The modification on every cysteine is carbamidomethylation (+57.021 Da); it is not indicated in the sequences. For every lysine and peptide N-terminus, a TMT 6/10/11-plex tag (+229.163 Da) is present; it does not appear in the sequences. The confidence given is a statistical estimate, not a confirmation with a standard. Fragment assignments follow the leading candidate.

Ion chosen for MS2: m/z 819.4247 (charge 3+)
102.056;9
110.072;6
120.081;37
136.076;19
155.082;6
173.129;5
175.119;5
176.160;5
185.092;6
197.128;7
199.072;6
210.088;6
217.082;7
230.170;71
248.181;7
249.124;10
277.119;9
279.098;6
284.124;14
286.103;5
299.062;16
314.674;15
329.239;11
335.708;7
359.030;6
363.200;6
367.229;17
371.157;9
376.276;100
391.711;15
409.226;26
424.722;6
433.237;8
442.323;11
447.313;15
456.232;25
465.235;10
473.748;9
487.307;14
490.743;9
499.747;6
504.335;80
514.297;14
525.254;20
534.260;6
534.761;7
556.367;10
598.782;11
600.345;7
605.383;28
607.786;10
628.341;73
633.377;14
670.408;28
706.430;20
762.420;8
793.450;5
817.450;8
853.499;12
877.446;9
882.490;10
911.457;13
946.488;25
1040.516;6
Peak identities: 102.06 imm. E, 110.07 imm. H, 120.08 imm. F, 155.08 int. PG, 199.07 int. ES-H2O, 217.08 int. ES, 230.17 intact tag, 249.12 int. FT, 277.12 int. FE, 284.12 int. PGE, 314.67 b3++, 363.20 b4++, 367.23 b1, 371.16 int. PGES, 376.28 y1, 391.71 b5++, 456.23 b6++, 487.31 y2-NH3, 490.74 b7-H2O++, 499.75 b7++, 504.34 y2, 514.30 b2, 534.26 b8-H2O++, 534.76 b8-H2O++ iso1, 598.78 b9-H2O++, 600.35 a3, 605.38 y3, 607.79 b9++, 628.34 b3, 706.43 y4, 853.50 y5, 911.46 b6
Matches: {"HFNPGESSEIFEFTTQK": 0.99}
Modifications: only the fixed ones; Precursor mass error: +4.0 ppm; Bond coverage: 13 of 16; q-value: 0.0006; Protein's organism: Mus musculus

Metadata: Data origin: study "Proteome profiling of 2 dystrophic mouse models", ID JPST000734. The sample under study is from Mus musculus. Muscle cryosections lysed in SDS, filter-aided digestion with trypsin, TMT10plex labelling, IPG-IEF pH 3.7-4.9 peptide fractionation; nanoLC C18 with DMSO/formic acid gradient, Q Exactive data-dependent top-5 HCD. Experimental condition: strain: C57BL/6 background; material: tibialis anterior muscle; health: mixed: healthy and Duchenne muscular dystrophy models; time: 16 weeks of age; multiplexed genotypes: wild type, mdx, mdx52 (3 mice each); fraction: IEF fraction 72. The proteins were cleaved with trypsin. Spectra were acquired by HCD fragmentation; the instrument was Q Exactive.